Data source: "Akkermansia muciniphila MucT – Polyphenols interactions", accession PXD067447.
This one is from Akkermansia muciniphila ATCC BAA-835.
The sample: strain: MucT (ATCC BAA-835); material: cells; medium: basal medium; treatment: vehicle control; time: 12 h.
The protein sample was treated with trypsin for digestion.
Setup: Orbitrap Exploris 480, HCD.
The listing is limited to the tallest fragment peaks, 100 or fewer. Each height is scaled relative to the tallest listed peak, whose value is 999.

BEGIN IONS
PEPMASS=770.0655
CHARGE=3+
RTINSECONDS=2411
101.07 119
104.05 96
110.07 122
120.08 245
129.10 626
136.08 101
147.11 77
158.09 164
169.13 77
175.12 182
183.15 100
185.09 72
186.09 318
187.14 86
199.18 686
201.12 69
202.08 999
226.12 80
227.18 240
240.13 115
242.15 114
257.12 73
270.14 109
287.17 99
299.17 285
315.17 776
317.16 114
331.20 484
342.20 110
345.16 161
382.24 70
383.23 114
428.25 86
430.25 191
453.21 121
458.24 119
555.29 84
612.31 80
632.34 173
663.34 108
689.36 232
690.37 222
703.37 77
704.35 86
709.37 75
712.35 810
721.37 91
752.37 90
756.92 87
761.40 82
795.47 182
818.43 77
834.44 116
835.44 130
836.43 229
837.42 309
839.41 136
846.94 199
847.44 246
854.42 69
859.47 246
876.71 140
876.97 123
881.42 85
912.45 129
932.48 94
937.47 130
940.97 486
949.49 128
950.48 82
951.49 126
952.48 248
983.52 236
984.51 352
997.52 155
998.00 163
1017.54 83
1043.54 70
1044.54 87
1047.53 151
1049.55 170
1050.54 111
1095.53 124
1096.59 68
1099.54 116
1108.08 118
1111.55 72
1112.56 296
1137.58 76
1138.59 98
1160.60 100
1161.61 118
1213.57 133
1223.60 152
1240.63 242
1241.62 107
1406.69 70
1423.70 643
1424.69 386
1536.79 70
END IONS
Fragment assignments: 104.05 (imm M) | 120.08 (imm F) | 136.08 (imm Y) | 158.09 (y1-17) | 175.12 (y1) | 202.08 (b2) | 287.17 (a3) | 315.17 (b3) | 345.16 (internal-GMGV) | 428.25 (b4) | 453.21 (y3) | 712.35 (y12(2+)) | 818.43 (y14(2+)) | 835.44 (b16(2+)) | 846.94 (y15(2+)) | 847.44 (y15(2+) 13C) | 881.42 (y7) | 912.45 (y16(2+)) | 940.97 (y17(2+)) | 997.52 (y18(2+)) | 1213.57 (y10) | 1406.69 (y12-17) | 1423.70 (y12) | 1536.79 (y13)
Proposed sequence: SNLIGMGVLPLNFANKADYDR [99%]
PTMs: none; Calculated mass: 2307.1682 Da; Error: +2.8 ppm; Share of listed intensity explained: 34%; Backbone bonds with an ion: 13 of 20; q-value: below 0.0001; Protein: Aconitate hydratase (Amuc_0904, B2UQK1); Residues: 829-849; Protein's organism: Akkermansia muciniphila